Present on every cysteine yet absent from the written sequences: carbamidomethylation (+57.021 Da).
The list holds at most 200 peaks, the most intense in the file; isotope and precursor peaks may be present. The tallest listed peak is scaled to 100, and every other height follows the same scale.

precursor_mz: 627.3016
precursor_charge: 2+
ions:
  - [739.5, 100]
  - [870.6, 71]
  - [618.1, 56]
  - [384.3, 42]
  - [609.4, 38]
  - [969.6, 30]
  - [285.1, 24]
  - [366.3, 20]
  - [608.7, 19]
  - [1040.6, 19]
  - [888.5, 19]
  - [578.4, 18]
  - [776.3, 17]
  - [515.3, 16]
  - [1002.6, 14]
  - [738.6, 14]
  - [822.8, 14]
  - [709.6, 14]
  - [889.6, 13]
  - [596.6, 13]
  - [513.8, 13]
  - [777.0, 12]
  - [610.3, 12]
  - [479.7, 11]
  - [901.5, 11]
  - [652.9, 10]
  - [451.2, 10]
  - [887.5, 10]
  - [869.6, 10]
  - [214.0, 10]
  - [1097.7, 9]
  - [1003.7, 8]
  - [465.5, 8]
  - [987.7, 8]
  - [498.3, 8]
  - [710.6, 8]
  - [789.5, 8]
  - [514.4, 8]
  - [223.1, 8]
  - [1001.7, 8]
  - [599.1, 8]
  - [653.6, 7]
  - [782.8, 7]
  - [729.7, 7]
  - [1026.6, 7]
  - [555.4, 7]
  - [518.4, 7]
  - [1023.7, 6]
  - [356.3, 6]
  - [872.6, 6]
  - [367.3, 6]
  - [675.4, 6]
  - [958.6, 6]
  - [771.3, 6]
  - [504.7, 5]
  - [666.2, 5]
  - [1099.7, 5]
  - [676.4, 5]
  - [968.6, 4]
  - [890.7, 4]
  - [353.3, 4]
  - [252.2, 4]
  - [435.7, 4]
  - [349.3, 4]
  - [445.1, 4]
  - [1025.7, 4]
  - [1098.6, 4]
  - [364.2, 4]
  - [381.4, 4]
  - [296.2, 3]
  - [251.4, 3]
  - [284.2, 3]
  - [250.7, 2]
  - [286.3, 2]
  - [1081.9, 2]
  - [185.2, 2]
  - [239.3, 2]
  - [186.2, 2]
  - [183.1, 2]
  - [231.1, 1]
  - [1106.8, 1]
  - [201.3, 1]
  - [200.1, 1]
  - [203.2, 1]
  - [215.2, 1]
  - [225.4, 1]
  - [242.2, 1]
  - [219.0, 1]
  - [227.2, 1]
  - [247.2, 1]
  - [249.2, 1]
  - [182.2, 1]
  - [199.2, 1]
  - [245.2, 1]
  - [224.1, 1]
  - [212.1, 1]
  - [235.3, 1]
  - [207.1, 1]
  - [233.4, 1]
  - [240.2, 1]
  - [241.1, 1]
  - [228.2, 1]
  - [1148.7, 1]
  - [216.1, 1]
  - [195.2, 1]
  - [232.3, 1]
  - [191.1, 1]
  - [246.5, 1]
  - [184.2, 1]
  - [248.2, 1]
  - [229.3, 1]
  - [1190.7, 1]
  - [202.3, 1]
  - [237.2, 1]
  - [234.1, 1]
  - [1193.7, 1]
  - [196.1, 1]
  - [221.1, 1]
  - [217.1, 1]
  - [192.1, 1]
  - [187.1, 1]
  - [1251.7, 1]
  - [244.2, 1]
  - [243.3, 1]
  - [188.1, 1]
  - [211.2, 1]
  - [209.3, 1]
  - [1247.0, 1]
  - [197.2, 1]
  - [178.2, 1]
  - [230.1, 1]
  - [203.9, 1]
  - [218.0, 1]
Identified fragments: 223.1 [a(2)]; 252.2 [y(2)]; 349.3 [y(3)-NH3]; 366.3 [y(3) or b(3)]; 465.5 [y(4)]; 578.4 [y(5)]; 618.1 [prec-H2O^2]; 771.3 [b(6)-H2O]; 789.5 [b(6)]; 870.6 [b(7)-H2O or y(7)-H2O]; 888.5 [b(7) or y(7)]; 1002.6 [b(8)]; 1099.7 [b(9)]
Interpretation: SYDYM[+15.9949]LVNPK[+8.0142] [secure, 99%]
Modifications: oxidation on M5 and a heavy SILAC label on K10 | Elemental formula: C50[13C]6H84N10[15N]2O18S | Precursor error: -0.2 ppm | Bond coverage: 4 of 9 | Precursor neutral mass: 1252.589 Da

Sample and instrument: In terms of species, the sample is from Staphylococcus aureus subsp. aureus str. Newman. The sample: strain: Newman; material: cells; medium: chemically defined medium without methionine; treatment: methionine addition after methionine deprivation; dose: 10 mM methionine. Peptides were generated by digestion with trypsin. Fragment tolerance: 0.5 m/z.